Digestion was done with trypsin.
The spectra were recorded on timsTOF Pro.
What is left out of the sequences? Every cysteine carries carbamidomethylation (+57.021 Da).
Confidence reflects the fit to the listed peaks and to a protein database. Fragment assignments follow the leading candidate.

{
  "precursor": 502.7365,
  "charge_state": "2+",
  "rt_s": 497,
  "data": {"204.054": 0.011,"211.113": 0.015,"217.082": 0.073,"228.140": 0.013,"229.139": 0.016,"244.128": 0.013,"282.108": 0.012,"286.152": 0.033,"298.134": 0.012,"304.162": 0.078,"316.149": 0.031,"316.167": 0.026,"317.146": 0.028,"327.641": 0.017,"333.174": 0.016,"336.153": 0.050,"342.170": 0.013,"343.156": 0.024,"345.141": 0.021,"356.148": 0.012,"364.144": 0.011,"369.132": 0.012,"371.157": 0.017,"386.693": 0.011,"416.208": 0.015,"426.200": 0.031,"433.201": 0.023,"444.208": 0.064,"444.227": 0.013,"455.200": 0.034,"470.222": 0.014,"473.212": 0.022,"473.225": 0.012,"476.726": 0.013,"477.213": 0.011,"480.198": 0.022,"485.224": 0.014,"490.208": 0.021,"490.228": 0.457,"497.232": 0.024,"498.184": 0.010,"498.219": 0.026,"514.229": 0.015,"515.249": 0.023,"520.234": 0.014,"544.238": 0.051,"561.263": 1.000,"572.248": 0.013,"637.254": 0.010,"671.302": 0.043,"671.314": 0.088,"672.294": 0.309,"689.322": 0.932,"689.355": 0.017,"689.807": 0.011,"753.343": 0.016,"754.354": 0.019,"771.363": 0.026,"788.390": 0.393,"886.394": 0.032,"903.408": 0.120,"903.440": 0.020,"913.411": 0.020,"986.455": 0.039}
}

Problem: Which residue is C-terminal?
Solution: Arginine [R].

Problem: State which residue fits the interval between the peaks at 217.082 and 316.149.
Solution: Gap of 99.067 observed, consistent with residue mass 99.068 for valine (V).

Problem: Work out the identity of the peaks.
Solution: y2 +ER = 304.162, y3 +E = 433.201, y4 +G = 490.228, y5 +A = 561.263, y6 +Q = 689.322, y7 +V = 788.390, b2 +TD = 217.082, b3 +V = 316.149, b4 +Q = 444.208, b5 +A = 515.249, y2-H2O = 286.152, y5-NH3 = 544.238, y6-H2O = 671.314, y6-NH3 = 672.294, y7-NH3 = 771.363, y8-NH3 = 886.394, b4-H2O = 426.200, b5-H2O = 497.232, b5-NH3 = 498.219

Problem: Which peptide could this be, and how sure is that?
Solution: {"TDVQAGEER": "almost certain, 99%"}